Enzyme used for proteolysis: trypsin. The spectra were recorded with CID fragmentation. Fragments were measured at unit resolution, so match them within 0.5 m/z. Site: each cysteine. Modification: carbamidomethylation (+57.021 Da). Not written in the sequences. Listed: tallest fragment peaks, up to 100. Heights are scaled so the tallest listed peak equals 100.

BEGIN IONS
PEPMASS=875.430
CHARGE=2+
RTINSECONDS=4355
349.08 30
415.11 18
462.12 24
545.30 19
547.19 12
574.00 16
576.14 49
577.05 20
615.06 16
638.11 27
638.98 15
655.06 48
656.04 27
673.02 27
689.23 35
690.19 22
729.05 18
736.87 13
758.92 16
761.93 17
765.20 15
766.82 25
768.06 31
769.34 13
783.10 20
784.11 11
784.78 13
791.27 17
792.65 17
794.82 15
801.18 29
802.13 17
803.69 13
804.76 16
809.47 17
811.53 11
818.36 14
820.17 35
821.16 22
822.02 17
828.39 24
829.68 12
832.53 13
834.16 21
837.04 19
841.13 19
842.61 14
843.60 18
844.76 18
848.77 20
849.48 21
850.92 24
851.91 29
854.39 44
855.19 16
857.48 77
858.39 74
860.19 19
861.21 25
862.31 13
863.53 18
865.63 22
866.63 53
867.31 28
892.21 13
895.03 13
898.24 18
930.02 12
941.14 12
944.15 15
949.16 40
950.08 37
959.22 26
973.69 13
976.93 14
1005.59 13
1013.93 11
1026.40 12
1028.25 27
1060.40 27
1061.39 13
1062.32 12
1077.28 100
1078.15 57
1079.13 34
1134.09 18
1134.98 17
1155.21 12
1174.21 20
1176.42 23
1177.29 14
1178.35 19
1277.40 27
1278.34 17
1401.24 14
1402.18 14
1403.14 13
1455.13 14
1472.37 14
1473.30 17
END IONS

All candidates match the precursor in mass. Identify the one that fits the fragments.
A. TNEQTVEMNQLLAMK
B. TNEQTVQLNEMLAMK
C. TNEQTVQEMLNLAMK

C, peptide TNEQTVQEMLNLAMK.

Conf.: 99%
Interpreted peaks: y3 (349.08), y4 (462.12), y5 (576.14), y6 (689.23), y7 (820.17), y8 (949.16), y9 (1077.28), y10 (1176.42), y11 (1277.40), y13++ (768.06), b5 (574.00), b6 (673.02), b7 (801.18), b10 (1174.21), b13 (1472.37), b6-H2O (655.06), b7-H2O (783.10), precursor-H2O++ (866.63), y5 M+1 (577.05), b7 M+1 (802.13), y7 M+1 (821.16), y9 M+1 (1078.15), y10 M+1 (1177.29), y11 M+1 (1278.34)